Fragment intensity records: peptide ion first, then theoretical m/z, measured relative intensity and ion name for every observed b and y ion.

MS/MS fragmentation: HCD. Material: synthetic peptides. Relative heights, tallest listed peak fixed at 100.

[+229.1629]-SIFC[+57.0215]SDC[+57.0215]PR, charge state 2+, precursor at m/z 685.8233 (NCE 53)
175.119 62 y_1; 272.172 30 y_2; 317.202 100 b_1
430.286 62 b_2; 432.202 33 y_3; 547.229 2 y_4
577.355 21 b_3; 634.261 3 y_5; 737.385 4 b_4
939.444 1 b_6; 941.360 1 y_7

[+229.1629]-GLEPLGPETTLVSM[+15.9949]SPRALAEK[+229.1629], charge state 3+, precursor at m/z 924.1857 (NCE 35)
287.192 15 b_1; 376.276 22 y_1; 400.276 28 b_2
505.318 7 y_2; 507.319 19 y_7(2+); 529.318 100 b_3
550.835 8 y_8(2+); 576.355 13 y_3; 626.371 9 b_4
667.869 2 y_10(2+); 689.440 6 y_4; 717.403 2 y_11(2+)
739.455 29 b_5; 760.477 8 y_5; 773.945 2 y_12(2+)
796.477 25 b_6; 824.469 2 y_13(2+); 874.993 3 y_14(2+)
893.529 5 b_7; 939.514 1 y_15(2+); 988.040 7 y_16(2+)
1006.040 1 b_17(2+); 1013.630 4 y_7; 1016.551 11 y_17(2+)
1022.572 7 b_8; 1073.093 2 y_18(2+); 1100.662 4 y_8
1121.619 25 y_19(2+); 1123.620 4 b_9; 1133.619 1 b_20(2+)
1186.141 3 y_20(2+); 1198.141 4 b_21(2+); 1224.667 5 b_10
1242.683 1 y_21(2+); 1334.730 3 y_10; 1337.751 5 b_11
1433.798 1 y_11; 1436.820 5 b_12; 1523.852 2 b_13

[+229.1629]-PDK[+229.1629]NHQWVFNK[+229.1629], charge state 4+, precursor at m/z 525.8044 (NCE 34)
319.197 4 y_3(2+); 350.875 11 b_5(3+); 376.276 29 y_1
393.561 100 b_6(3+); 400.258 2 b_3(2+); 434.570 3 y_8(3+)
442.250 5 b_2; 455.587 52 b_7(3+); 457.279 27 b_4(2+)
488.610 35 b_8(3+); 490.319 52 y_2; 537.633 3 b_9(3+)
589.838 80 b_6(2+); 637.387 98 y_3; 682.877 15 b_7(2+)
732.412 7 b_8(2+); 736.456 27 y_4; 922.535 10 y_5

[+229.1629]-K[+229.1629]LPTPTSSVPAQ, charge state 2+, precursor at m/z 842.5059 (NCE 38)
147.076 80 y_1; 218.114 58 y_2; 315.166 100 y_3
414.235 5 y_4; 548.860 27 b_6(2+); 587.428 62 b_1
592.376 49 b_7(2+); 635.892 68 b_8(2+); 685.426 9 b_9(2+)
700.512 49 b_2; 797.565 2 b_3; 898.613 21 b_4
1096.713 3 b_6; 1183.745 4 b_7; 1270.777 15 b_8
1369.846 5 b_9

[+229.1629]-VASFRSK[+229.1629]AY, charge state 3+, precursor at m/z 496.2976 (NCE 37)
182.081 36 y_1; 253.118 18 y_2; 329.239 43 b_1
395.742 29 b_5(2+); 400.276 46 b_2; 487.308 100 b_3
500.793 14 y_6(2+); 579.827 61 y_8(2+); 610.376 39 y_3
634.376 25 b_4; 697.408 82 y_4; 877.509 14 b_6

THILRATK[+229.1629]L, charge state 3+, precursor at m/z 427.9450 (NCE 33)
132.102 3 y_1; 239.114 22 b_2; 352.198 3 b_3
409.276 4 y_5(2+); 465.819 34 y_6(2+); 489.360 3 y_2
522.361 100 y_7(2+); 590.407 2 y_3; 590.890 6 y_8(2+)
661.445 4 y_4

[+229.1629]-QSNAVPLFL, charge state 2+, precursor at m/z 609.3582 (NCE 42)
132.102 2 y_1; 279.170 21 y_2; 358.229 15 b_1
445.261 8 b_2; 489.307 3 y_4; 559.304 53 b_3
630.341 100 b_4; 729.409 48 b_5; 826.462 3 b_6
939.546 2 b_7